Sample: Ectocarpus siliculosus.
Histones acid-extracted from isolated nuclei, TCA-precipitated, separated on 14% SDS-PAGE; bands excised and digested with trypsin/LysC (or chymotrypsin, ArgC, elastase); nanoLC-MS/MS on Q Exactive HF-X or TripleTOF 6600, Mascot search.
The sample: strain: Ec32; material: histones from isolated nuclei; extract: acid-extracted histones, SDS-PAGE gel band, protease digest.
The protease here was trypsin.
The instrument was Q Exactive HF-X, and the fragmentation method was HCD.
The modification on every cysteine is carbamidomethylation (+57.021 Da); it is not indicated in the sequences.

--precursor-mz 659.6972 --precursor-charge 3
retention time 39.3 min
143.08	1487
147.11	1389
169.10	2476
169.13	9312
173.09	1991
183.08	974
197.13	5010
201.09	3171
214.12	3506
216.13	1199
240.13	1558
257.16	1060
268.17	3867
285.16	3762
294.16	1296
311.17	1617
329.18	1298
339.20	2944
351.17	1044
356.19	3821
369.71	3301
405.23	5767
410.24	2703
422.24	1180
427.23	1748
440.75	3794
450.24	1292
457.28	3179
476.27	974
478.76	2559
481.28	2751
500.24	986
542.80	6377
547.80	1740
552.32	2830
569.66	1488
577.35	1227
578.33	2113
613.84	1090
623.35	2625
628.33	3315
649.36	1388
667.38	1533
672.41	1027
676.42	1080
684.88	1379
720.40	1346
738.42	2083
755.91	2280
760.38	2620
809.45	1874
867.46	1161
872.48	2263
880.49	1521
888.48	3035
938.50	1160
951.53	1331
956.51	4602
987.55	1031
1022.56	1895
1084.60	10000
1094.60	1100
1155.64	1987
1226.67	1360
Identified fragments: 147.11 is y1 | 872.48 is y8 | 294.16 is b3 | 577.35 is b6 | 676.42 is b7
Match: VGHIVAVTGDGVNDSPALKK 0.90
Molecular formula: C86H145N25O28; Bond coverage: 5 of 19; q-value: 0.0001; Order taken from the database: V1-H3, I4-A6, T8-V12, N13-K19